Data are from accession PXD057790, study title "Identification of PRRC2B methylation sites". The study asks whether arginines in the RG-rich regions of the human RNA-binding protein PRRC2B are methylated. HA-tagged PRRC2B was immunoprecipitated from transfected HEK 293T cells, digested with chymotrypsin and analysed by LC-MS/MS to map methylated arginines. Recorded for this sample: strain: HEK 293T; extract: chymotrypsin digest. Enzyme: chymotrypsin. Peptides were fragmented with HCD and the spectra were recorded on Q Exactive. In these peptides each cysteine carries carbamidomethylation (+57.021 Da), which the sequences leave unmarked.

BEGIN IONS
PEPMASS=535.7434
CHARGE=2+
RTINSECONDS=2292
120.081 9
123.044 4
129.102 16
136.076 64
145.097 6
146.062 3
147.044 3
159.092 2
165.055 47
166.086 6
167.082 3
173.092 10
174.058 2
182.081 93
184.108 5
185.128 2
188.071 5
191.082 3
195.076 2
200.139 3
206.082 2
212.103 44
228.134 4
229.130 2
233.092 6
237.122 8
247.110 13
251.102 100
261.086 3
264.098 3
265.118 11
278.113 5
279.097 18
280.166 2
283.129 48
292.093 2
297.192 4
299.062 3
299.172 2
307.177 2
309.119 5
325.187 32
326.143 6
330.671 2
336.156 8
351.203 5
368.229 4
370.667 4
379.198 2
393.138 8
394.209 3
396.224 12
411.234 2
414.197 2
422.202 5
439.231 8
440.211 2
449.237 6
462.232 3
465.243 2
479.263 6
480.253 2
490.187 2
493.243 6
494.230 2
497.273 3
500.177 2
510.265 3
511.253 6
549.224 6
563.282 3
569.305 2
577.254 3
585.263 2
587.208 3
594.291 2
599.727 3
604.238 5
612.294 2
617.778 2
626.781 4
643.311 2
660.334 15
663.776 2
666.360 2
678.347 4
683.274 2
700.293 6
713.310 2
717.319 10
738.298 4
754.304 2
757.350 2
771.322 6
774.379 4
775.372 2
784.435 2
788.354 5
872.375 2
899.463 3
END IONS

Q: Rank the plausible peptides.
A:
1. DYNPNLATY 99%

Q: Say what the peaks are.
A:
a2	251.102
y1	182.081
imm. Y	136.076
y2	283.129
NP internal	212.103
PNL internal	325.187
b2	279.097
y6-H2O	660.334
PNLA internal	396.224
y2-H2O	265.118
b6	717.319
AT internal	173.092
b3	393.138
y3-H2O	336.156
NPNL internal	439.231
AT-CO internal	145.097
b7-NH3	771.322
y4-H2O	449.237
NPN internal	326.143
b6-NH3	700.293
YN internal	278.113
b7	788.354
b5	604.238
NP-CO internal	184.108
NL internal	228.134
y7-H2O	774.379
y6	678.347
PNLAT internal	497.273
b2-H2O	261.086
y5-H2O	563.282
b5-NH3	587.208
NL-CO internal	200.139
y7-NH3	775.372
NLA internal	299.172
LA internal	185.128
b4	490.187
b8-NH3	872.375

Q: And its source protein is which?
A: Eukaryotic translation initiation factor 3 subunit C-like protein (EIF3CL, B5ME19), residues 385 to 393; it is shared, with other genes numbering 1.